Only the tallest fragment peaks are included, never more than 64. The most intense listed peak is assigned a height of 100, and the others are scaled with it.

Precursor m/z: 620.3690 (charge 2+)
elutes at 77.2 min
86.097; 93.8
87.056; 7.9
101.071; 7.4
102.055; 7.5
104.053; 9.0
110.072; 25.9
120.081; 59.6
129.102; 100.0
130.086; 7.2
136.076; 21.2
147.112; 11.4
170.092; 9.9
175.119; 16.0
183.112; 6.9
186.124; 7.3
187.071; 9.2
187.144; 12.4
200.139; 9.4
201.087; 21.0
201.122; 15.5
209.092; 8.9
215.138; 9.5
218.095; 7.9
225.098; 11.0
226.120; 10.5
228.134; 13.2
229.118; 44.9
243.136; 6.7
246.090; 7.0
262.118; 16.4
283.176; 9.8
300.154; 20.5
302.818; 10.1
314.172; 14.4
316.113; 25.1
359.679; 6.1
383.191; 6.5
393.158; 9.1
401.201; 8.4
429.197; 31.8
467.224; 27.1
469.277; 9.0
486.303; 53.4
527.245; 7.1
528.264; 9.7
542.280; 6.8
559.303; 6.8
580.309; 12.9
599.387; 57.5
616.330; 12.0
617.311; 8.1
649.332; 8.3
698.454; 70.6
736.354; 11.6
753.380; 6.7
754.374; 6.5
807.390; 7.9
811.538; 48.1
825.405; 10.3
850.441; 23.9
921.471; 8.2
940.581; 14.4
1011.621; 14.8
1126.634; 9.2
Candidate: IDAELVLPTIR, 0.99
Molecular formula: C56H98N14O17
Calculated mass: 1238.7234 Da
Mass error: +0.0 ppm
Explained intensity: 52%
Species: Mus musculus
Neutral mass: 1238.723 Da
Residues the ladder does not order: P8-I10
Identified fragments:
86.097 L/I immonium
102.055 E immonium
175.119 y1
187.071 internal-DA
187.144 internal-TI-CO
201.087 internal-AE
201.122 a2
215.138 internal-TI
229.118 b2
243.136 internal-EL
300.154 b3
314.172 internal-AEL
316.113 internal-DAE
401.201 a4
429.197 b4
469.277 y4-NH3
486.303 y4
542.280 b5
599.387 y5
698.454 y6
811.538 y7
940.581 y8
1011.621 y9
1126.634 y10
Probably mixed in: HSLEISSALNMFNIAPHGPDISK/4 at m/z 620.32, with y1 147.112, b2 225.098, b4 467.224, b5 580.309, y6 616.330, b7 754.374, b8 825.405, y8 850.441, y9 921.471

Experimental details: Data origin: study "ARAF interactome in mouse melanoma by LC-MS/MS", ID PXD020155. The material is from Mus musculus. The sample: strain: NRAS-mutated mouse melanoma cells; material: cultured melanoma cells; medium: HAM F-12 with 10% fetal bovine serum; extract: anti-ARAF immunoprecipitation, on-bead tryptic digest. Enzyme: trypsin. Data were collected with HCD fragmentation on Q Exactive HF-X.